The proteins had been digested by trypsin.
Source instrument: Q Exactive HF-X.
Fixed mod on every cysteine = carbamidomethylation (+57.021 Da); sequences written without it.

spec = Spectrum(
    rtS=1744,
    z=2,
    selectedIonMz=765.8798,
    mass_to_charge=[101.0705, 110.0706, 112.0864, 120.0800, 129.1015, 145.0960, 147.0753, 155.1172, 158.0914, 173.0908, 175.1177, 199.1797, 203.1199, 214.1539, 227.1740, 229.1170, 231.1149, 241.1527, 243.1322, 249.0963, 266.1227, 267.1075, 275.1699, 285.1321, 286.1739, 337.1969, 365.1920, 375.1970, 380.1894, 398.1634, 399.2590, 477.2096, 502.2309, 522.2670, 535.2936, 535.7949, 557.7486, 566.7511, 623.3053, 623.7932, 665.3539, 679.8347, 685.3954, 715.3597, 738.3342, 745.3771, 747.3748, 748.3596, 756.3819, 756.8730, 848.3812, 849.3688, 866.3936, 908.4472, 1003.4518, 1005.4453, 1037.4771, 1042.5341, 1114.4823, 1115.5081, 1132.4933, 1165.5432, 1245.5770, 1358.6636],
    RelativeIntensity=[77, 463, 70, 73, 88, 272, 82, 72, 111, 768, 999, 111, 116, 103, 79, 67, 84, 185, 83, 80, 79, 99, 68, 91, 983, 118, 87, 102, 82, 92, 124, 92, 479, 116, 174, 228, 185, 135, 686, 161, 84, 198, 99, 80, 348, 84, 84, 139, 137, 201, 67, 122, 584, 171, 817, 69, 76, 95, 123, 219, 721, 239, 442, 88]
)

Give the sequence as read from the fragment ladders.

Precursor (2+) at m/z 765.8798: neutral mass 1529.745 Da.

y ladder (C-terminus first), start = water + proton (19.018):
y1 175.1177: +156.0999 = R
y3 375.1970: +200.0793 = perhaps A + E (order unknown)
y4 522.2670: +147.0700 = F
y5 623.3053: +101.0383 = T
y6 738.3342: +115.0289 = D
y7 866.3936: +128.0594 = Q
y8 1003.4518: +137.0582 = H
y9 1132.4933: +129.0415 = E
y10 1245.5770: +113.0837 = L/I
y11 1358.6636: +113.0866 = L/I
What is left from the last y ion to MH+: 172.09 = perhaps A + T (order unknown)

b series, N-terminal residue first, counted from a proton (1.007):
b2 173.0908: +172.0835 = perhaps A + T (order unknown)
b3 286.1739: +113.0831 = L/I
b4 399.2590: +113.0851 = L/I
b6 665.3539: +266.0949 = perhaps E + H (order unknown)
b8 908.4472: +243.0933 = perhaps D + Q, or E + N, or G + W (order unknown)

These singly charged ions give only part of the sequence: {172.0835}LLEHQDTF{200.0793}R. Any L could be I.

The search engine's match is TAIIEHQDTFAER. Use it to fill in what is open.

172.0835 Da is TA, whose residues add up to 172.085.
200.0793 Da is AE, whose residues add up to 200.080.
Whole peptide: calculated 1529.747 Da, measured 1529.745.

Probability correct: 0.99
Assignments: 101.0705 [imm(Q)]; 110.0706 [imm(H)]; 112.0864 [imm(R-NH3)]; 120.0800 [imm(F)]; 145.0960 [a2]; 158.0914 [y1-NH3]; 173.0908 [b2]; 175.1177 [y1]; 199.1797 [II-CO internal]; 227.1740 [II internal]; 243.1322 [IE internal]; 249.0963 [EH-H2O internal]; 266.1227 [HQ internal]; 267.1075 [EH internal]; 286.1739 [b3]; 375.1970 [y3]; 380.1894 [IEH internal]; 399.2590 [b4]; 502.2309 [y8++]; 522.2670 [y4]; 557.7486 [y9-H2O++]; 566.7511 [y9++]; 623.3053 [y5]; 665.3539 [b6]; 679.8347 [y11++]; 715.3597 [y12++]; 738.3342 [y6]; 756.8730 [p-H2O++]; 848.3812 [y7-H2O]; 849.3688 [y7-NH3]; 866.3936 [y7]; 908.4472 [b8]; 1003.4518 [y8]; 1114.4823 [y9-H2O]; 1132.4933 [y9]; 1245.5770 [y10]; 1358.6636 [y11]